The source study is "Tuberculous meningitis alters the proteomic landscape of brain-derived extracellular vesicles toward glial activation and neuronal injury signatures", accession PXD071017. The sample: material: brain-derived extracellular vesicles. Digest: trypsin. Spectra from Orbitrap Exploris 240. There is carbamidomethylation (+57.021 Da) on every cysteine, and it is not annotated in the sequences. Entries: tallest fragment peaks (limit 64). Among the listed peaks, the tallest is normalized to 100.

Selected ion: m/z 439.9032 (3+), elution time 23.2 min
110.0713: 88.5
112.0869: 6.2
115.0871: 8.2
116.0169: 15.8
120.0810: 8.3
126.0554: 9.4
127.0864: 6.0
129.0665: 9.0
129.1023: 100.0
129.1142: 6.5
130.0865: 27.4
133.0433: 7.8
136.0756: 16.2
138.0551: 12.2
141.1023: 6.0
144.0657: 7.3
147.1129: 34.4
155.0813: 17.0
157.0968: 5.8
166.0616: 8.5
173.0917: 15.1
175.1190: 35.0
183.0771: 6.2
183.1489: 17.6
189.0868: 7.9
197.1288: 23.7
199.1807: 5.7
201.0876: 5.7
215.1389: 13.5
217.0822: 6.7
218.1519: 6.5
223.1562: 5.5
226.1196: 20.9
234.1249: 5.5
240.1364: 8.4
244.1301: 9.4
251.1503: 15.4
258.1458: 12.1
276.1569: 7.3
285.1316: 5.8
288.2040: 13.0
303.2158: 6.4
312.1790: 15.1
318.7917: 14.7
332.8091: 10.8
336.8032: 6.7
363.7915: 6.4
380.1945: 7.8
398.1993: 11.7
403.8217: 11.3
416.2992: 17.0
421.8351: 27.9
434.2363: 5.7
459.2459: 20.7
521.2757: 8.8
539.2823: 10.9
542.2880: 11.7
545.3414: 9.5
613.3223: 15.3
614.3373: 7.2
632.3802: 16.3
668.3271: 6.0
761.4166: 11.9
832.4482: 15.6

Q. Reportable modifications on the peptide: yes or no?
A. Modifications to report: none.

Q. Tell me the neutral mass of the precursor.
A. A neutral mass of 1316.688 Da follows from (m/z − 1.00728) × 3.

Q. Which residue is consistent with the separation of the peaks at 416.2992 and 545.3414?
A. Peak-to-peak difference 129.0422; matches glutamate (E), residue mass 129.0426.

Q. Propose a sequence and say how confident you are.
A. ELDKAESEIRK (secure)

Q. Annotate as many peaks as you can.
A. y1 at 147.1129 | y2 at 303.2158 | y3 at 416.2992 | y4 at 545.3414 | y5 at 632.3802 | y6 at 761.4166 | y7 at 832.4482 | y1-H2O at 129.1023 | y1-NH3 at 130.0865 | b5-H2O at 539.2823 | b6-H2O at 668.3271 | a2 at 215.1389 | Imm-R-NH3 at 112.0869 | Imm-R at 129.1142

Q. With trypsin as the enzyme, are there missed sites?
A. The peptide has 2, after K4 and R10.